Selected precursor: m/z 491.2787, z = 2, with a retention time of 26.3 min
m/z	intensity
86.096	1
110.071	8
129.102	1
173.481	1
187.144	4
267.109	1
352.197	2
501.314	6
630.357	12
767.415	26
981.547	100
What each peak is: {"immonium L/I": 86.096, "immonium H": 110.071, "a2": 187.144, "b3": 352.197, "y5": 501.314, "y6": 630.357, "y7": 767.415, "precursor": 981.547}
Candidates, best first:
1. TLHEGVRVA | 0.90
Mods: none
Chemical formula: C42H72N14O13
Mass error: +2.6 ppm
Cleavages seen: 3 of 8
Protein's organism: Homo sapiens
Observed mass: 980.543 Da
Stretches of unproven order: T1-L2, G5-A9

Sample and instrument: Organism: Homo sapiens. Sample conditions: run type: fraction series; strain: SK-N-MC expressing HLA-A*02:01; material: cells; health: Ewing sarcoma; treatment: untreated; extract: HLA class I peptides (bb7.2 immunoprecipitation); fraction: 2. These are peptides measured without any protease digest. MS used: Orbitrap Fusion.